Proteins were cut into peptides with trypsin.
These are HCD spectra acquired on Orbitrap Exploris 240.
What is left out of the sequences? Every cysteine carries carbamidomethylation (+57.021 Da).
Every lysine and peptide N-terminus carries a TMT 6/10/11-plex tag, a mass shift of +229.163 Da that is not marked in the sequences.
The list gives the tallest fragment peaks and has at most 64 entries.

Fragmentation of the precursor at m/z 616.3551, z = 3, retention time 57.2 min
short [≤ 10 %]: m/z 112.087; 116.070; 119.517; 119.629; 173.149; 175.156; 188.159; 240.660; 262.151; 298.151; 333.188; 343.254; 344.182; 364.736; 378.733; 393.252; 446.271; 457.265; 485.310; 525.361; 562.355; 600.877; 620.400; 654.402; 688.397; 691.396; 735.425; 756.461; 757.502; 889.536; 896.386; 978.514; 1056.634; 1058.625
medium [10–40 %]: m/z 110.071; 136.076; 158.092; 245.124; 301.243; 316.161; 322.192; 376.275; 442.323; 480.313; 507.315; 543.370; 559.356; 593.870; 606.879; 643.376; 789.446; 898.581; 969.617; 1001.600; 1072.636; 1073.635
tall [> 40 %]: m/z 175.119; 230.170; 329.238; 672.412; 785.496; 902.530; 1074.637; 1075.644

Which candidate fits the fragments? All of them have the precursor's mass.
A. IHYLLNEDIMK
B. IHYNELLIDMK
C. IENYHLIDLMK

IHYLLNEDIMK, option A. The b and y ion matches total 12 for A, 8 for B and 6 for C.

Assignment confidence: 99%
Annotated peaks: 110.071 (Imm-H) | 136.076 (Imm-Y) | 230.170 (intact tag) | 240.660 (b2 2+) | 322.192 (b3 2+) | 343.254 (b1) | 376.275 (y1) | 378.733 (b4 2+) | 480.313 (b2) | 507.315 (y2) | 620.400 (y3) | 643.376 (b3) | 735.425 (y4) | 756.461 (b4) | 978.514 (y6)
Likely interfering peptide: VLTEIIASR/2 at m/z 615.88, with 175.119 (y1) | 262.151 (y2) | 333.188 (y3) | 442.323 (b2) | 446.271 (y4) | 543.370 (b3) | 559.356 (y5) | 672.412 (b4) | 688.397 (y6) | 785.496 (b5) | 789.446 (y7) | 898.581 (b6) | 902.530 (y8) | 969.617 (b7)